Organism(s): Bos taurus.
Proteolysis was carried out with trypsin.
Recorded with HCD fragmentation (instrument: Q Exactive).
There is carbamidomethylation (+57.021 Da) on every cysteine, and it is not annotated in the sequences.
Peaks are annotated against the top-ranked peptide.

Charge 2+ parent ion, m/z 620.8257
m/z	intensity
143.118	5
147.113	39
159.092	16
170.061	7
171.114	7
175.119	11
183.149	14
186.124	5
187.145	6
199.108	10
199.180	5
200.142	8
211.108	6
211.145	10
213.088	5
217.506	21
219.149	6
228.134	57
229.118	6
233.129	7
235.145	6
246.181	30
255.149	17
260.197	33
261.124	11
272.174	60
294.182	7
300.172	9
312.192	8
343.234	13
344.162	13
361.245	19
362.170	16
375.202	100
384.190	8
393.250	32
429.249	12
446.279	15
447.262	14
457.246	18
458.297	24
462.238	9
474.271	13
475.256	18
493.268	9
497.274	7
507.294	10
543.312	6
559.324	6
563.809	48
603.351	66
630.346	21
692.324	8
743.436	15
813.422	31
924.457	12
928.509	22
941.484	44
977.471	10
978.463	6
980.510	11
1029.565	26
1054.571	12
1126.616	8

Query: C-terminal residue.
Arginine, R.

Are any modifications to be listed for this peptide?
The answer is no.

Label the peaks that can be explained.
159.092 is imm(W); 175.119 is y1+; 255.149 is y2-NH3+; 272.174 is y2+; 300.172 is b2+; 462.238 is y8-H2O++; 497.274 is y4-NH3+; 813.422 is y7+; 924.457 is y8-NH3+; 941.484 is y8+; 1054.571 is y9+

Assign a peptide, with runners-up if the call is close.
WLQGNQELPR (99%)
Another precursor seems to contribute: LPTGQISGPEIK/2 at m/z 620.35, with 147.113 is y1+; 211.145 is b2+; 260.197 is y2+; 312.192 is b3+; 543.312 is y5+; 630.346 is y6+; 743.436 is y7+; 928.509 is y9+; 980.510 is b10+; 1029.565 is y10+; 1126.616 is y11+